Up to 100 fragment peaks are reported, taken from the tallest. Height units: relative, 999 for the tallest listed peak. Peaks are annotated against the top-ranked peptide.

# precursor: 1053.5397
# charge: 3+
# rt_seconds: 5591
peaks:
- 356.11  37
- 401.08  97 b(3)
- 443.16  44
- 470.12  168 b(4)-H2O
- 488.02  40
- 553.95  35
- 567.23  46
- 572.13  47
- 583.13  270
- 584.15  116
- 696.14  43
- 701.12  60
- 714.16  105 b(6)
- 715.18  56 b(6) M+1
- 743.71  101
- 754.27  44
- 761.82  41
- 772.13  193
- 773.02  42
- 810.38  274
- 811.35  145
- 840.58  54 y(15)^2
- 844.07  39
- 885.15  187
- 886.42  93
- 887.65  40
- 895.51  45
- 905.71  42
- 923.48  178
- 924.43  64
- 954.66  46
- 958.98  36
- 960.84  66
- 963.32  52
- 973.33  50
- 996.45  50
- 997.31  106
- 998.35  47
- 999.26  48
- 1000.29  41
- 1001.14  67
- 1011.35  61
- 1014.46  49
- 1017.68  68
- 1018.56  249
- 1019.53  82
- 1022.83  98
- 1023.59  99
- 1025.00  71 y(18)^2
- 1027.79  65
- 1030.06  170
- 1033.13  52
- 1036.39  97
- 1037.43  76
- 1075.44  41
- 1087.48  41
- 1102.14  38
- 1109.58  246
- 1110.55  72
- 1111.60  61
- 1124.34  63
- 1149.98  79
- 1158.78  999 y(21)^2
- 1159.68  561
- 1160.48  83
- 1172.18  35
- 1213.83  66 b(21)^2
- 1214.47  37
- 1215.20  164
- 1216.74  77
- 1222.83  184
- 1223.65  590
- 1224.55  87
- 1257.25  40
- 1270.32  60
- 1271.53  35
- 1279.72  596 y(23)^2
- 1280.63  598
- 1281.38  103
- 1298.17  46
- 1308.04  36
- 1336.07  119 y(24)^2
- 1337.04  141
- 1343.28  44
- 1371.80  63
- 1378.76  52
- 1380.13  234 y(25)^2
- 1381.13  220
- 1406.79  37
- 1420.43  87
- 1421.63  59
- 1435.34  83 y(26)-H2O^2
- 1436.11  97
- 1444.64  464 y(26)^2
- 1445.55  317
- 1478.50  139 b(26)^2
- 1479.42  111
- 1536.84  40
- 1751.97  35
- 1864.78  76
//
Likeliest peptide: (cam)-TIESILEPVAQQISHLVIMHEEGEVDGK 55%
Precursor neutral mass: 3157.597 Da

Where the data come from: The protein sample was treated with trypsin for digestion. Fragmentation by CID. Fragment tolerance: 0.5 m/z.